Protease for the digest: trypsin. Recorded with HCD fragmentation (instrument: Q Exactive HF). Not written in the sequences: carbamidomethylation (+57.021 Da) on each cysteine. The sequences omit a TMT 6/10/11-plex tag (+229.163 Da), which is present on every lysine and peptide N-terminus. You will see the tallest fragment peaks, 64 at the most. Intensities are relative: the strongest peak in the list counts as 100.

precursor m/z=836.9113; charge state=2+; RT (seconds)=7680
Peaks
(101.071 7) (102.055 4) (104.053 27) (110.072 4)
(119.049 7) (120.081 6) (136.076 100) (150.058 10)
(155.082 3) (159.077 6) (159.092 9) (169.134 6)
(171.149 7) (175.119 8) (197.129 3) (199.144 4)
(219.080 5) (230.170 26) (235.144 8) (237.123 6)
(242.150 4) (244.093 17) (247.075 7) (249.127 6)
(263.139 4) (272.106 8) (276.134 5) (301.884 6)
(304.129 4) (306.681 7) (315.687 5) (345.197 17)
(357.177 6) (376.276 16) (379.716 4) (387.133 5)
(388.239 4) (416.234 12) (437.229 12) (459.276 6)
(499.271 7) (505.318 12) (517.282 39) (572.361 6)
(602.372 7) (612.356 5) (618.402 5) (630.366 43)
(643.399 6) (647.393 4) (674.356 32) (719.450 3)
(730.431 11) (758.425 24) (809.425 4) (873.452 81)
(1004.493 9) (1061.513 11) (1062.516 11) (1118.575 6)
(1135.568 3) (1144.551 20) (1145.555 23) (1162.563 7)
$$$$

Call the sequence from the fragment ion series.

The precursor at m/z 836.9113, charge 2+, has a neutral mass of 1671.808 Da.

Take a proton (1.007) as the start and read the b series from the N-terminus:
b1 345.197: +344.190 = D with the terminal +229.16
b2 416.234: +71.037 = A
b3 517.282: +101.048 = T
b4 630.366: +113.084 = L/I
b5 758.425: +128.059 = Q
b6 873.452: +115.027 = D
b7 1004.493: +131.041 = M
b8 1061.513: +57.020 = G
b9 1162.563: +101.050 = T
Going from the last b ion to the whole peptide (MH+ minus water): 492.24 = unidentified residues

Together the steps give DATLQDMGT[492.24 Da], with each open stretch written as its mass. Any L could be I.

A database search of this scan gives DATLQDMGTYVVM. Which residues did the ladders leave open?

492.24 = YVVM (calculated 492.241)
Its calculated mass is 1671.805 Da, and the precursor gives 1671.808.

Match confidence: firm
Matched peaks:
y1	150.058
y2	249.127
b1	345.197
b2	416.234
b3	517.282
b4	630.366
b5	758.425
b6	873.452
b7	1004.493
b8	1061.513
b9	1162.563
b3-H2O	499.271
b4-H2O	612.356
b9-H2O	1144.551
a2	388.239
a4	602.372
a5	730.431
int. GT	159.077
int. VV-CO	171.149
int. VV	199.144
int. DM-CO	219.080
int. YV-CO	235.144
int. LQ	242.150
int. QD	244.093
int. DM	247.075
int. YV	263.139
int. LQD	357.177
imm(Q)	101.071
imm(M)	104.053
imm(Y)	136.076
whole tag	230.170
b8+i	1062.516
b9-H2O+i	1145.555